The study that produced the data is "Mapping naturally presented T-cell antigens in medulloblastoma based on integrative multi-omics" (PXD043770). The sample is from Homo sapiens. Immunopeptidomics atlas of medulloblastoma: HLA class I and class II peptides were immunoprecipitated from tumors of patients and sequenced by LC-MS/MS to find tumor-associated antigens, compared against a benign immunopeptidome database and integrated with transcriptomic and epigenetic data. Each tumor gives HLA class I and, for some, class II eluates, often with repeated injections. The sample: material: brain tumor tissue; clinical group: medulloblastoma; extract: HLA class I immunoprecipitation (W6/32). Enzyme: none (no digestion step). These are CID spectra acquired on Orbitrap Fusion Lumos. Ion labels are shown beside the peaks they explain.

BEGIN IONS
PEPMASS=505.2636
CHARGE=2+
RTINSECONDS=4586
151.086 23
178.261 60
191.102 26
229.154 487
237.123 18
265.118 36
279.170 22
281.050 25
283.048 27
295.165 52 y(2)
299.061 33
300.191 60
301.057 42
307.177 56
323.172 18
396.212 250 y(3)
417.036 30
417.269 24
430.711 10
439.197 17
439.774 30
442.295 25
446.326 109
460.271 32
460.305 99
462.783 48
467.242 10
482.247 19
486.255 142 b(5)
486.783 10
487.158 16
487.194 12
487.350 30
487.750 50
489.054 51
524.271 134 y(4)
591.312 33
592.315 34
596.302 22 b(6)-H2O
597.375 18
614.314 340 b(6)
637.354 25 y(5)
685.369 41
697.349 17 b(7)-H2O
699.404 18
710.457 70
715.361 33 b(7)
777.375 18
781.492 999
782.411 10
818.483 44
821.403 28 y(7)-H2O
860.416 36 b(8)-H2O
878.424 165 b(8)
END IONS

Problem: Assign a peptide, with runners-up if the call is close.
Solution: GLSDLQTYL (firm, 99%)

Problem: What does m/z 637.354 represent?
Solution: m/z 637.354: y(5), the last 5 residues (LQTYL), charge 1+.